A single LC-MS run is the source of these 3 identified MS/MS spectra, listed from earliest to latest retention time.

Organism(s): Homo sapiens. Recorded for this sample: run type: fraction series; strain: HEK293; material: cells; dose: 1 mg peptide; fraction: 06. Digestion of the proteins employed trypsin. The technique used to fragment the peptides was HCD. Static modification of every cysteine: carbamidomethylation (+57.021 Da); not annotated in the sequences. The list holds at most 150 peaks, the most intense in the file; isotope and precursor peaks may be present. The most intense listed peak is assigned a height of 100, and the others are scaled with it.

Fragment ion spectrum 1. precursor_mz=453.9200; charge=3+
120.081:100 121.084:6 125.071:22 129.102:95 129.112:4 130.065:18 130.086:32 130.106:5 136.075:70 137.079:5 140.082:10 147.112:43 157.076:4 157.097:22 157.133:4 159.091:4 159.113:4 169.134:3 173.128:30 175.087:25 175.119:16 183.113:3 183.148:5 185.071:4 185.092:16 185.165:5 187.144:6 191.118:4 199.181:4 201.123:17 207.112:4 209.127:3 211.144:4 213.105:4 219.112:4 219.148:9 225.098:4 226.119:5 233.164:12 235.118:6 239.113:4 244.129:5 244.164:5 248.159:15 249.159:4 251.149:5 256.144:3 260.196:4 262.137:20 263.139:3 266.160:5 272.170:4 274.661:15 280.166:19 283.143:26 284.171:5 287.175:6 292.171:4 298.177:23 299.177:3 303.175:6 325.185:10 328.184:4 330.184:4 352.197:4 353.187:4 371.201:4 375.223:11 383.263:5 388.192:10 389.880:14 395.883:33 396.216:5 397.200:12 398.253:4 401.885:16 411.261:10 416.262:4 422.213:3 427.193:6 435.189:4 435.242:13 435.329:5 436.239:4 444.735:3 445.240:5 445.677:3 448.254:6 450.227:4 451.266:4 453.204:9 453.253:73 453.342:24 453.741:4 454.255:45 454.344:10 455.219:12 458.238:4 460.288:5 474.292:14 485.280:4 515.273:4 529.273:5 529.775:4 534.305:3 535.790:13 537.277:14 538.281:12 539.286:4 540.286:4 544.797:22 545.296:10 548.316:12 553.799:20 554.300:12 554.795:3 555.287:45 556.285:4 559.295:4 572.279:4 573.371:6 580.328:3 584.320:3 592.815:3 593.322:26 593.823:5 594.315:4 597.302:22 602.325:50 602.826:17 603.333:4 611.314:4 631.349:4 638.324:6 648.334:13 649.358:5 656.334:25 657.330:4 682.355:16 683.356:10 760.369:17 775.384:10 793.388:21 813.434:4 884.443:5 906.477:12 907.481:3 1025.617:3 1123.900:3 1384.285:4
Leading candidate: [+43.0058]-LPSLLHTPSSHK
Probability: 90%
Fragment ions: 129.102 (a1), 602.325 (y11^2), 555.287 (y5), 147.112 (y1), 130.086 (y1-NH3), 593.322 (y11-H2O^2), 656.334 (y6), 298.177 (int PSL), 544.797 (y10-H2O^2), 157.097 (b1), 793.388 (y7), 553.799 (y10^2), 280.166 (int PSL-H2O), 602.826 (y11^2 M+1), 401.885 (y11^3), 537.277 (y5-H2O), 906.477 (y8), 554.300 (y10^2 M+1), 397.200 (y7^2), 548.316 (int PSLLH), 388.192 (y7-H2O^2), 775.384 (y7-H2O), 545.296 (y10-H2O^2 M+1), 411.261 (int PSLL), 638.324 (y6-H2O), 284.171 (y2), 593.823 (y11-H2O^2 M+1), 266.160 (y2-H2O), 451.266 (int SLLH), 371.201 (y3), 458.238 (y4), 352.197 (int LHT), 603.333 (y11^2 M+2), 556.285 (y5 M+1), 444.735 (y8-H2O^2), 299.177 (int PSL M+1), 907.481 (y8 M+1)

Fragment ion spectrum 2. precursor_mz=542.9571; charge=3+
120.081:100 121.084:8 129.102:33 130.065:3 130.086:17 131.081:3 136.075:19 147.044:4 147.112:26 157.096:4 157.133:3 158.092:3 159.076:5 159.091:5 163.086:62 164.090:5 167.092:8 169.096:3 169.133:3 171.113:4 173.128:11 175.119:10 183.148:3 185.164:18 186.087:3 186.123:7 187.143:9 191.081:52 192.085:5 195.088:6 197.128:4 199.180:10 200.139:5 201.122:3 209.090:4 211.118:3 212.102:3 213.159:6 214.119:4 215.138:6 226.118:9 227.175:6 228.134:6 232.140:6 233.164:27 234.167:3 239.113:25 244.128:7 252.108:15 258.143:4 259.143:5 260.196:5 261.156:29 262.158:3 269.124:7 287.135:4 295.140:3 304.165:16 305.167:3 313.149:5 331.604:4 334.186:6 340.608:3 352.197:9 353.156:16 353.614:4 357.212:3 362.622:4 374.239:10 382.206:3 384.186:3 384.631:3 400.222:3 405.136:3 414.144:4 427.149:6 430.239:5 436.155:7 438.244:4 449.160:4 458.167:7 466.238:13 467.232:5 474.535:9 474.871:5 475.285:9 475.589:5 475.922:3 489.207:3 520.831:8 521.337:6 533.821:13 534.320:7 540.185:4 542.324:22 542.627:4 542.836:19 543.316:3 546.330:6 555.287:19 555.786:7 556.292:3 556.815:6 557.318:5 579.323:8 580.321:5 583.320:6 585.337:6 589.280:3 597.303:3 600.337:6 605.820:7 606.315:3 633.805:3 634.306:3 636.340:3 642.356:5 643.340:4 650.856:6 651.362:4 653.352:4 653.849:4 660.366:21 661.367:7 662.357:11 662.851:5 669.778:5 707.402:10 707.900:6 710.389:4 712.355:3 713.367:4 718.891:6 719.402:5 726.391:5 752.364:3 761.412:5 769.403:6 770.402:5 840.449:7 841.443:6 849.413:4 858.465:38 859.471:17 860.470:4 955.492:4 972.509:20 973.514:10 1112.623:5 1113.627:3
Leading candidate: [+43.0058]-FLITHNPTNATLNK
Probability: 99%
Fragment ions: 120.081 (F immonium), 163.086 (a1), 191.081 (b1), 858.465 (y8), 129.102 (y1-H2O), 261.156 (y2), 147.112 (y1), 239.113 (int TH), 660.366 (y6), 972.509 (y9), 555.287 (y10^2), 130.086 (y1-NH3), 859.471 (y8 M+1), 353.156 (int THN), 304.165 (b2), 252.108 (int HN), 466.238 (int ITHN), 662.357 (y12^2), 374.239 (y3), 199.180 (int LI-CO), 973.514 (y9 M+1), 187.143 (int IT-CO), 352.197 (int ITH), 475.285 (y4), 121.084 (F immonium M+1), 244.128 (y2-NH3), 840.449 (y8-H2O), 269.124 (int TNA-H2O), 555.786 (y10^2 M+1), 661.367 (y6 M+1), 215.138 (int IT), 227.175 (int LI), 769.403 (b6), 334.186 (int ITH-H2O), 718.891 (y13^2), 228.134 (int LN), 761.412 (y7), 642.356 (y6-H2O), 200.139 (int LN-CO), 164.090 (a1 M+1), 192.085 (b1 M+1), 313.149 (int NPT), 770.402 (b6 M+1), 197.128 (int IT-H2O), 955.492 (y9-NH3), 643.340 (y6-NH3), 287.135 (int TNA), 860.470 (y8 M+2), 653.849 (y12-H2O^2 M+1), 653.352 (y12-H2O^2), 710.389 (y13-NH3^2), 186.087 (int NA), 158.092 (int NA-CO), 131.081 (y2^2), 597.303 (y11-NH3^2), 295.140 (int NPT-H2O), 212.102 (int NP), 384.186 (int PTNA), 357.212 (y3-NH3), 262.158 (y2 M+1), 752.364 (b6-NH3), 211.118 (int TH-CO), 305.167 (b2 M+1), 556.292 (y10^2 M+2)

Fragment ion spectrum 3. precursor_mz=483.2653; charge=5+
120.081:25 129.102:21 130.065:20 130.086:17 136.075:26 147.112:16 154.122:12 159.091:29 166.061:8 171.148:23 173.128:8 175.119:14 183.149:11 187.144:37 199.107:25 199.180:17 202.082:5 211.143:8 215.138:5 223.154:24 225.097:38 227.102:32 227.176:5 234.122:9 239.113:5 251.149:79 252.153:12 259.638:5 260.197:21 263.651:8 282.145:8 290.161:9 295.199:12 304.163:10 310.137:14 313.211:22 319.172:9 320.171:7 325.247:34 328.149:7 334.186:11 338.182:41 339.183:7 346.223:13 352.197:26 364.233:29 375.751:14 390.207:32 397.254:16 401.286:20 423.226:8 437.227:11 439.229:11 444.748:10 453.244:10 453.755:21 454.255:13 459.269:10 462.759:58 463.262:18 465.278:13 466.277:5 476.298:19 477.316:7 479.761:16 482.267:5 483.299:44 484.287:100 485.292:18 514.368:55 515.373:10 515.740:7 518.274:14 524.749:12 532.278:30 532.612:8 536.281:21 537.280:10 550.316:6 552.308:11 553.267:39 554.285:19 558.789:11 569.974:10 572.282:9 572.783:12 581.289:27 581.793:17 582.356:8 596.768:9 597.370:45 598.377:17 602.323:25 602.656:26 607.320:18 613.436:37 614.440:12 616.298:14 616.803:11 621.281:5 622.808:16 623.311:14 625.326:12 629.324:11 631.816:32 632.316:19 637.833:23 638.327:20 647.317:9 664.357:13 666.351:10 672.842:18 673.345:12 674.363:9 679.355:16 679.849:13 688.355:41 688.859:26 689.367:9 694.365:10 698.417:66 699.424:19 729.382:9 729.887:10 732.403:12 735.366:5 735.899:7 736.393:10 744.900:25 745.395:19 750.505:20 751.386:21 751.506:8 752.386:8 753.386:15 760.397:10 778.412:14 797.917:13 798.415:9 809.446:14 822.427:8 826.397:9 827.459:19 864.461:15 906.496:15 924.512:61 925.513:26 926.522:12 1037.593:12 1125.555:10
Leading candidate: TLHTTASNWLHLIPQ[+0.9840]TLSHLK
Probability: 99%
Fragment ions: 698.417 (y6), 924.512 (y8), 462.759 (y8^2), 597.370 (y5), 338.182 (int LSH), 688.355 (b12^2), 187.144 (a2), 631.816 (b11^2), 364.233 (int LHL), 159.091 (W immonium), 925.513 (y8 M+1), 352.197 (b3), 688.859 (b12^2 M+1), 744.900 (b13^2), 453.755 (y8-H2O^2), 536.281 (b5-H2O), 260.197 (y2), 129.102 (y1-H2O), 827.459 (y7), 632.316 (b11^2 M+1), 745.395 (b13^2 M+1), 699.424 (y6 M+1), 554.285 (b5), 607.320 (b6-H2O), 463.262 (y8^2 M+1), 598.377 (y5 M+1), 130.086 (y1-NH3), 679.355 (b12-H2O^2), 147.112 (y1), 622.808 (b11-H2O^2), 397.254 (y3), 906.496 (y8-H2O), 809.446 (y7-H2O), 310.137 (int PQ[+0.9840]T-H2O), 623.311 (b11-H2O^2 M+1), 454.255 (y8-H2O^2 M+1), 926.522 (y8 M+2), 1037.593 (y9), 625.326 (b6), 439.229 (int TLSH), 437.227 (int WLH), 334.186 (b3-H2O), 736.393 (b13-NH3^2), 453.244 (b4), 537.280 (b5-H2O M+1), 1125.555 (b10), 304.163 (b6-H2O^2), 826.397 (b8), 689.367 (b12^2 M+2), 735.899 (b13-H2O^2), 339.183 (int LSH M+1), 477.316 (int LHLI), 328.149 (int PQ[+0.9840]T), 320.171 (int LSH-H2O), 215.138 (b2), 466.277 (y4-H2O)